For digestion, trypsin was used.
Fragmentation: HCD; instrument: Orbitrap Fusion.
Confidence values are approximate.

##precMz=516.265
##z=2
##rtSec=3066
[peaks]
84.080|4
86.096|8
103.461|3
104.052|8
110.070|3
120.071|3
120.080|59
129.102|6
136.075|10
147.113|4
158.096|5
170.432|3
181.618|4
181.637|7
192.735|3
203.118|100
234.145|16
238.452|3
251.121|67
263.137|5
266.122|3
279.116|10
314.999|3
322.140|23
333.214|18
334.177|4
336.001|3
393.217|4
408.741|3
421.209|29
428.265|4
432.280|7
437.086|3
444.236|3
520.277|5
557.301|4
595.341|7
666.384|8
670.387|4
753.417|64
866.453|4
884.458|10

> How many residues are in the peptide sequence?
The peptide has 9 residues.

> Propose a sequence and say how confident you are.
{"FMSAYVVSK": "99%"}

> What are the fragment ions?
147.113 y1 | 234.145 y2 | 333.214 y3 | 432.280 y4 | 595.341 y5 | 666.384 y6 | 753.417 y7 | 884.458 y8 | 279.116 b2 | 129.102 y1-H2O | 866.453 y8-H2O | 251.121 a2 | 263.137 internal YV | 322.140 internal SAY | 334.177 internal AYV | 421.209 internal SAYV | 84.080 Imm-K-NH3 | 104.052 Imm-M | 120.080 Imm-F | 136.075 Imm-Y

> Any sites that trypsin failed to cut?
Missed sites: 0.

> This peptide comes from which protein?
(+)-neomenthol dehydrogenase (SDR1, Q9M2E2), residues 216 to 224; the same sequence is also encoded elsewhere (other genes: 2).

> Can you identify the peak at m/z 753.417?
Ion: y7. m/z: 753.417. Corresponds to the last 7 residues (SAYVVSK), charge 1+.